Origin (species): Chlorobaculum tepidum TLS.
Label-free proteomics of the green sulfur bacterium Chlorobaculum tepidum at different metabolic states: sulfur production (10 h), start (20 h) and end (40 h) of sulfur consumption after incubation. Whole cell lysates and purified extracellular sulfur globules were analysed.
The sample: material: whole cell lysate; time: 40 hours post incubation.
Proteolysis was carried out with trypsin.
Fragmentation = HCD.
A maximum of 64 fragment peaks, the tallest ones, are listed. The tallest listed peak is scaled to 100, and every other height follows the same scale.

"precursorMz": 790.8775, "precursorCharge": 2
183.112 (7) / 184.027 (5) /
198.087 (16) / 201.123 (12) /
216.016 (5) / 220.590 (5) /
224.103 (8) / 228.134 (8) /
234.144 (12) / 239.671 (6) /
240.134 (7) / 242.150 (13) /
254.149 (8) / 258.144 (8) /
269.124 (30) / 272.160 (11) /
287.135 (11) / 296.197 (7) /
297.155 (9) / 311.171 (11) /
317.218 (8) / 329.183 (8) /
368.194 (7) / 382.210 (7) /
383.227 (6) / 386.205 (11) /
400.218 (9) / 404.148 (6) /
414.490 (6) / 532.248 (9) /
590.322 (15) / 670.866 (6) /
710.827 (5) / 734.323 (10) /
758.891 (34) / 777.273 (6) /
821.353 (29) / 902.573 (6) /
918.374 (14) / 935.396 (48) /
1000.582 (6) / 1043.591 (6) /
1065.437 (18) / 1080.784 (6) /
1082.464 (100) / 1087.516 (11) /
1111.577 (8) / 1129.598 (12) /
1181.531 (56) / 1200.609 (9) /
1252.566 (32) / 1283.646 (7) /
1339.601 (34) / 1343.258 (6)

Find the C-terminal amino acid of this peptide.
R = arginine.

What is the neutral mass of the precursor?
Applying (m/z − 1.00728) × 2 yields 1579.740 Da.

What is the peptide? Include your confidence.
GAISAVFNSW(ox)NNER (fairly confident, 90%)

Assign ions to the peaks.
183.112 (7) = internal IS-H2O / 184.027 (5) = unassigned /
198.087 (16) = unassigned / 201.123 (12) = internal IS /
216.016 (5) = unassigned / 220.590 (5) = unassigned /
224.103 (8) = unassigned / 228.134 (8) = unassigned /
234.144 (12) = unassigned / 239.671 (6) = unassigned /
240.134 (7) = internal SAV-H2O / 242.150 (13) = b3 /
254.149 (8) = internal AIS-H2O / 258.144 (8) = internal SAV /
269.124 (30) = unassigned / 272.160 (11) = internal AIS /
287.135 (11) = y2-NH3 / 296.197 (7) = unassigned /
297.155 (9) = unassigned / 311.171 (11) = b4-H2O /
317.218 (8) = unassigned / 329.183 (8) = b4 /
368.194 (7) = unassigned / 382.210 (7) = b5-H2O /
383.227 (6) = unassigned / 386.205 (11) = unassigned /
400.218 (9) = b5 / 404.148 (6) = unassigned /
414.490 (6) = unassigned / 532.248 (9) = y4 /
590.322 (15) = unassigned / 670.866 (6) = unassigned /
710.827 (5) = unassigned / 734.323 (10) = y5 /
758.891 (34) = unassigned / 777.273 (6) = unassigned /
821.353 (29) = y6 / 902.573 (6) = unassigned /
918.374 (14) = y7-NH3 / 935.396 (48) = y7 /
1000.582 (6) = unassigned / 1043.591 (6) = unassigned /
1065.437 (18) = y8-NH3 / 1080.784 (6) = unassigned /
1082.464 (100) = y8 / 1087.516 (11) = unassigned /
1111.577 (8) = unassigned / 1129.598 (12) = unassigned /
1181.531 (56) = y9 / 1200.609 (9) = unassigned /
1252.566 (32) = y10 / 1283.646 (7) = unassigned /
1339.601 (34) = y11 / 1343.258 (6) = unassigned